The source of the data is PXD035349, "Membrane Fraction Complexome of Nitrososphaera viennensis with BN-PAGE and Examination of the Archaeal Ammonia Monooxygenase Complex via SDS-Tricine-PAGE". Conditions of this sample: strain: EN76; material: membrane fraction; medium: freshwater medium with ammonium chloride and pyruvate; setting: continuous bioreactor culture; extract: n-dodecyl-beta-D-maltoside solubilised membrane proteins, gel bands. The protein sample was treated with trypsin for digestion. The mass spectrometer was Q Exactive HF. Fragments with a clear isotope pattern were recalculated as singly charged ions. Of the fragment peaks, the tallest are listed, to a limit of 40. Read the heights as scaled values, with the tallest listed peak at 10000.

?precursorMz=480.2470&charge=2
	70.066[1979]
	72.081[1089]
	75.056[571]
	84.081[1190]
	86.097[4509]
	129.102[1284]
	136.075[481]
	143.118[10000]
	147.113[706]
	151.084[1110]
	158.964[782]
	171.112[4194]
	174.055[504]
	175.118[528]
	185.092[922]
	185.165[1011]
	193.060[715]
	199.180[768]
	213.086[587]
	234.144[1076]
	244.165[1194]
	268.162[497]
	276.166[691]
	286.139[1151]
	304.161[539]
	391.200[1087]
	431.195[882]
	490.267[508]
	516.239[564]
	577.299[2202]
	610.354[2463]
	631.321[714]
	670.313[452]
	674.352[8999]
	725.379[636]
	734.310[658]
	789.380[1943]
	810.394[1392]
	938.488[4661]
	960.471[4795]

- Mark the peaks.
  70.066 is imm(P); 72.081 is imm(V); 84.081 is imm(K-NH3); 86.097 is imm(L/I); 129.102 is y1-H2O; 143.118 is a2; 147.113 is y1; 171.112 is b2; 185.092 is internal PS; 213.086 is internal DP; 244.165 is y2; 286.139 is b3; 391.200 is y3; 431.195 is internal PSVM[Oxidation]; 490.267 is y4; 577.299 is y5; 610.354 is y6-CH4SO; 674.352 is y6; 725.379 is y7-CH4SO; 789.380 is y7

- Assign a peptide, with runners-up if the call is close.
  GIDPSVM[Oxidation]PK
Assignment confidence: secure
Other candidates: -

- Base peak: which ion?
  m/z 143.118, ion a2, the first 2 residues (GI), charge 1+, minus CO.

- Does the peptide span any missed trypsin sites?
  Missed cleavages: none.

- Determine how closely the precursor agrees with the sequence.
  Expected m/z 480.2470; deviation +0.1 ppm.

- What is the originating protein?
  histidine kinase (NVIE_001040, A0A060HFY7), residues 529 to 537.